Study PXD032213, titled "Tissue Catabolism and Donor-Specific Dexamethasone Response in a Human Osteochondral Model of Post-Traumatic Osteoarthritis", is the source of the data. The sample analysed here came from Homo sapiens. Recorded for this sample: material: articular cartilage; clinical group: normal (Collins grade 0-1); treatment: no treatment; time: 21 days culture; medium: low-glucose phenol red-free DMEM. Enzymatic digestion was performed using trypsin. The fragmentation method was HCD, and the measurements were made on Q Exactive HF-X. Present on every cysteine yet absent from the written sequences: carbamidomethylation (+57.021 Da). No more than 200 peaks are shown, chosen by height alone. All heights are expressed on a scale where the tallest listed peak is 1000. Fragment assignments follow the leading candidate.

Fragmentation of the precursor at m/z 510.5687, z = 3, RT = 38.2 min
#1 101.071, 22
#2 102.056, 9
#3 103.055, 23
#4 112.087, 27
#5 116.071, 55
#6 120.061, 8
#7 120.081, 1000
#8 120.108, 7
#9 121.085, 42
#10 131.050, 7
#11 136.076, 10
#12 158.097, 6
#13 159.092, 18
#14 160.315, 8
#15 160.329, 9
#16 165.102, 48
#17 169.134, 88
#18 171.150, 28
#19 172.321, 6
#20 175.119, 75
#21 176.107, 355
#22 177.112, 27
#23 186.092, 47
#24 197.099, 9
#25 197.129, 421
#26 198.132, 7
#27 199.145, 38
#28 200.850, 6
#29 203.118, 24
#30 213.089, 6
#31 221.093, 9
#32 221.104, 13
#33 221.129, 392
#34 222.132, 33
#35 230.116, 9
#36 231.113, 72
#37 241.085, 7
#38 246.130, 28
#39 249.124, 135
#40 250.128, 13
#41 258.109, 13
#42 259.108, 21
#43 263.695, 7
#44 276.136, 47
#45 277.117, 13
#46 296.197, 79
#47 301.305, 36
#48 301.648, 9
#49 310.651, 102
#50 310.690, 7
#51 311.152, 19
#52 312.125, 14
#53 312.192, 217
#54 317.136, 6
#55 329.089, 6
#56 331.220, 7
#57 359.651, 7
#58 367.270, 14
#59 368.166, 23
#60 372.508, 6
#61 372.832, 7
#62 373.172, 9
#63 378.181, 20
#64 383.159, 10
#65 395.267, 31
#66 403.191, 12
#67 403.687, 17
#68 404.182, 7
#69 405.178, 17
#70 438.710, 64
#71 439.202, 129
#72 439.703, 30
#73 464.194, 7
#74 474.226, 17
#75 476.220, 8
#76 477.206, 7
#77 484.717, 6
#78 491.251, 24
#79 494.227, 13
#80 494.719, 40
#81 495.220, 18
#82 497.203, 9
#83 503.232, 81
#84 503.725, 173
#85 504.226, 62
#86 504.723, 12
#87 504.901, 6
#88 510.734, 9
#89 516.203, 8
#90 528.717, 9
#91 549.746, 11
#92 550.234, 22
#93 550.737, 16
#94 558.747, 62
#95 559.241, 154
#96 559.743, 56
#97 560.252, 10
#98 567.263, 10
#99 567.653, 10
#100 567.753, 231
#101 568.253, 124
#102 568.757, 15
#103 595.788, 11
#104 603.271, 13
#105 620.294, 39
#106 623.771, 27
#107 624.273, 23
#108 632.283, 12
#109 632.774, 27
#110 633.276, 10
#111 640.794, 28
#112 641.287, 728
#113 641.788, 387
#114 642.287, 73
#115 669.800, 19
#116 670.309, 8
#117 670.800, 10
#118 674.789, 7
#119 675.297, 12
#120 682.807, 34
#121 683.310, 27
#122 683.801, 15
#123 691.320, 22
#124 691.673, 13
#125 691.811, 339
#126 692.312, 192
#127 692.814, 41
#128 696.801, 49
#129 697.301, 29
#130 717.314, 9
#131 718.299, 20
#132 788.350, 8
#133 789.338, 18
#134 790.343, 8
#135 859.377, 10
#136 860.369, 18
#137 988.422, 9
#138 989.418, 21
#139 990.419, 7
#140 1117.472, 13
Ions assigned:
* 175.119 = y(1)
* 331.220 = y(2)
* 491.251 = y(3)
* 246.130 = y(3)++
* 620.294 = y(4)
* 310.651 = y(4)++
* 368.166 = y(5)++
* 403.687 = y(6)++
* 439.202 = y(7)++
* 503.725 = y(8)++
* 567.753 = y(9)++
* 641.287 = y(10)++
* 691.811 = y(11)++
* 249.124 = b(2)
* 474.226 = y(3)-NH3
* 603.271 = y(4)-NH3
* 301.648 = y(4)-H2O++
* 717.314 = y(5)-H2O
* 718.299 = y(5)-NH3
* 359.651 = y(5)-NH3++
* 788.350 = y(6)-H2O
* 789.338 = y(6)-NH3
* 859.377 = y(7)-H2O
* 860.369 = y(7)-NH3
* 988.422 = y(8)-H2O
* 989.418 = y(8)-NH3
* 494.719 = y(8)-H2O++
* 1117.472 = y(9)-NH3
* 558.747 = y(9)-H2O++
* 559.241 = y(9)-NH3++
* 632.283 = y(10)-H2O++
* 632.774 = y(10)-NH3++
* 682.807 = y(11)-H2O++
* 231.113 = b(2)-H2O
* 378.181 = b(3)-H2O
* 221.129 = a(2)
* 230.116 = QE-CO internal
* 258.109 = QE internal
* 276.136 = FQ internal
* 405.178 = FQE internal
* 101.071 = immonium Q
* 102.056 = immonium E
* 112.087 = immonium R-NH3
* 120.081 = immonium F
* 121.085 = immonium F isotope
* 222.132 = a(2) isotope
* 250.128 = b(2) isotope
* 311.152 = y(4)++ isotope
* 439.703 = y(7)++ isotope
* 495.220 = y(8)-H2O++ isotope
* 504.226 = y(8)++ isotope
* 504.723 = y(8)++ 2nd isotope
* 559.743 = y(9)-NH3++ isotope
* 568.253 = y(9)++ isotope
* 568.757 = y(9)++ 2nd isotope
* 633.276 = y(10)-NH3++ isotope
* 641.788 = y(10)++ isotope
* 642.287 = y(10)++ 2nd isotope
* 683.310 = y(11)-H2O++ isotope
* 692.312 = y(11)++ isotope
* 692.814 = y(11)++ 2nd isotope
* 790.343 = y(6)-NH3 isotope
* 990.419 = y(8)-NH3 isotope
Possible sequences:
1. FTFQEAAN[+0.9840]ECRR [0.99]
Formula: C64H96N20O22S | Theoretical neutral mass: 1528.6729 Da | Precursor error: +7.4 ppm | Intensity explained: 69% | Bond coverage: 11 of 11 | Species: Homo sapiens